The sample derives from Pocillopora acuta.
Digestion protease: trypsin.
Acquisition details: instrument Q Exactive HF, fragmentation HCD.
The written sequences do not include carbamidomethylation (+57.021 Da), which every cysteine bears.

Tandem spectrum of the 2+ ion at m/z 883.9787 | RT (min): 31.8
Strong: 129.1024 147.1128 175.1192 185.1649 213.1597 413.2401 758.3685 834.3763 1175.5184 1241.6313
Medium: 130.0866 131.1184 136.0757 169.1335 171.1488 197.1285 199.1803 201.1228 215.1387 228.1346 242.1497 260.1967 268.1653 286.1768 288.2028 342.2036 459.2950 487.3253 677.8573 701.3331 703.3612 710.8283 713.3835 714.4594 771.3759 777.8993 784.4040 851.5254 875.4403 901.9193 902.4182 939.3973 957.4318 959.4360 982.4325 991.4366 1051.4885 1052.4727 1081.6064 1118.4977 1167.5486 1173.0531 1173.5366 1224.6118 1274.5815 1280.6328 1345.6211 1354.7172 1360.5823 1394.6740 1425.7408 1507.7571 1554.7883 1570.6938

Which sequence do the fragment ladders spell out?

The precursor, m/z 883.9787 with charge state 2+, has neutral mass 1765.943 Da.

Here is the y series, read from the C-terminus and starting from water plus a proton (19.018):
y1 147.1128: +128.0950 = K
y2 260.1967: +113.0839 = L/I
y4 487.3253: +227.1286 = a gap (could be A + R, or L/I + N, or Q + V, in either order)
y6 714.4594: +227.1341 = a gap (could be A + R, or L/I + N, or Q + V, in either order)
y? 1081.6064: +367.1470 = a stretch that the mass alone does not identify
y? 1241.6313: +160.0249 = C(+57.02)
y? 1354.7172: +113.0859 = L/I
y? 1425.7408: +71.0236 = A
y? 1554.7883: +129.0475 = E
Step from the final y ion to the whole peptide (MH+): 212.16 = a gap (could be L/I + V, in either order)

b series | from N-terminus | start H+ (1.007):
b2 213.1597: +212.1524 = a gap (could be L/I + V, in either order)
b3 342.2036: +129.0439 = E
b4 413.2401: +71.0365 = A
b? 1167.5486: +754.3085 = a stretch that the mass alone does not identify
b? 1280.6328: +113.0842 = L/I
b? 1394.6740: +114.0412 = N
b? 1507.7571: +113.0831 = L/I
Gap from the last b ion to MH+ - H2O: 241.18 = a gap (could be K + L/I, in either order)

Between the cleavages of b 1167.5486 and y 714.4594, by the precursor mass: 114.05 = N

Partial sequence: {212.1524}EALC{367.1470}NLNLLK. L stands for leucine or isoleucine, which have the same mass.

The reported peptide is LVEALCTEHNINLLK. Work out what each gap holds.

LV accounts for the 212.1524 gap (calc. 212.152).
TEH accounts for the 367.1470 gap (calc. 367.149).
Calculated mass 1765.940 Da; observed 1765.943 Da.

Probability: 99%
Peaks accounted for: 129.1024 (y1-H2O); 130.0866 (y1-NH3); 147.1128 (y1); 185.1649 (a2); 213.1597 (b2); 228.1346 (internal-NI); 260.1967 (y2); 342.2036 (b3); 413.2401 (b4); 487.3253 (y4); 677.8573 (y11++); 713.3835 (y12++); 714.4594 (y6); 777.8993 (y13++); 1081.6064 (y9); 1167.5486 (b10); 1224.6118 (y10-NH3); 1241.6313 (y10); 1280.6328 (b11); 1354.7172 (y11); 1394.6740 (b12); 1425.7408 (y12); 1507.7571 (b13); 1554.7883 (y13)